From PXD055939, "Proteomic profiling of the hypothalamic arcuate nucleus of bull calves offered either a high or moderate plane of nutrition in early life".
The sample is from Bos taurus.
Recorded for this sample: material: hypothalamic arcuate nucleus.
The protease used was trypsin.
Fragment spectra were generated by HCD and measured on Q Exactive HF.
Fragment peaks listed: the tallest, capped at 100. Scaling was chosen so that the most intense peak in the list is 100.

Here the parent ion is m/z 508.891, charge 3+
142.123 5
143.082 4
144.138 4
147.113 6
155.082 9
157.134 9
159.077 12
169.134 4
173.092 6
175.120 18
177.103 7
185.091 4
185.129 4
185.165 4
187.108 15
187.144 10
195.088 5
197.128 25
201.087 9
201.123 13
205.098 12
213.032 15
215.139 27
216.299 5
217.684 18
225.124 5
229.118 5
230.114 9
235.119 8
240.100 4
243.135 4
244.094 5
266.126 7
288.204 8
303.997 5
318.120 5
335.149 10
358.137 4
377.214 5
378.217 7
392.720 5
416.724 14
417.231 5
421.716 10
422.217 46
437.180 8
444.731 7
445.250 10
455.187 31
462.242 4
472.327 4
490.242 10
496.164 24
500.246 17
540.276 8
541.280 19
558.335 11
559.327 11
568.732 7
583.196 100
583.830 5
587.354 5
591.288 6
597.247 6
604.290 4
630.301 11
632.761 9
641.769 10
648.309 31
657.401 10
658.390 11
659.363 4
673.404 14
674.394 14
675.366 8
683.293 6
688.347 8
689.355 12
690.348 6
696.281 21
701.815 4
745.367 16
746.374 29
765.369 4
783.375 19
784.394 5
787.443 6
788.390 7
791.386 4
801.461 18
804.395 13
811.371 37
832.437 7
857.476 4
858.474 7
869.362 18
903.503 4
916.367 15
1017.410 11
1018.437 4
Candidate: none found
Precursor neutral mass: 1523.651 Da